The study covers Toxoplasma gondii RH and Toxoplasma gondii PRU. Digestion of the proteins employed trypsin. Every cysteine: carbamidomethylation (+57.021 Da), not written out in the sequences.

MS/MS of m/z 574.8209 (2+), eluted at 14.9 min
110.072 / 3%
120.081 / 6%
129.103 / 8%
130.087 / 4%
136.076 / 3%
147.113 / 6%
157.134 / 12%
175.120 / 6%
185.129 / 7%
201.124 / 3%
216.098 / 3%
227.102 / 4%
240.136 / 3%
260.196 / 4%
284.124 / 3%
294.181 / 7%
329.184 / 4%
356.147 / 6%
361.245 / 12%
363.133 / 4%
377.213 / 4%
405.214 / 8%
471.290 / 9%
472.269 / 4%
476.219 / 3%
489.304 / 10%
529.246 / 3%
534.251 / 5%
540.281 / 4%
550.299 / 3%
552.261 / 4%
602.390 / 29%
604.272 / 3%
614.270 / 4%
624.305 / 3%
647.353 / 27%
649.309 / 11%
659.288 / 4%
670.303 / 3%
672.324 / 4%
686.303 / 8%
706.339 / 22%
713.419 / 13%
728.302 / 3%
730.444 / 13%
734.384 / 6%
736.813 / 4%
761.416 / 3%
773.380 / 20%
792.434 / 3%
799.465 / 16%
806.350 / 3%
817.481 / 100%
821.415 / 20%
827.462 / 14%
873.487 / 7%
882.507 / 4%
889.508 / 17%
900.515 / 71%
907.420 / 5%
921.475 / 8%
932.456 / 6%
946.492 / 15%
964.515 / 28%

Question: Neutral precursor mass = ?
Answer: 1147.627 Da [(m/z − 1.00728) × 2].

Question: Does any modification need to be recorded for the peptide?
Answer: The answer is yes: oxidation on M3.

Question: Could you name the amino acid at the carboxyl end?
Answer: Lysine, written K.

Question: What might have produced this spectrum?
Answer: ALM[Oxidation]SQLQTLK
Confidence: secure
Runners-up: none in contention

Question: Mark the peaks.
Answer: 817.481 [y7], 900.515 [y8-CH4SO], 602.390 [y5], 964.515 [y8], 799.465 [y7-H2O], 730.444 [y6], 713.419 [y6-NH3], 361.245 [y3], 157.134 [a2], 489.304 [y4], 471.290 [y4-H2O], 129.103 [y1-H2O], 185.129 [b2], 147.113 [y1], 130.087 [y1-NH3], 363.133 [internal M[Oxidation]SQ], 329.184 [internal SQL], 260.196 [y2], 529.246 [b5-H2O], 476.219 [internal LM[Oxidation]SQ], 216.098 [internal SQ]

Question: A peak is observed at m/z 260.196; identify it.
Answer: The peak at m/z 260.196 is the ion y2, which here means the last 2 residues (LK), charge 1+.

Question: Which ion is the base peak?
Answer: The ion y7 gives the peak at m/z 817.481; it corresponds to the last 7 residues (SQLQTLK), charge 1+.

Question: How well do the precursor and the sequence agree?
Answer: Referenced to the computed m/z of 574.8208, the error is +0.1 ppm.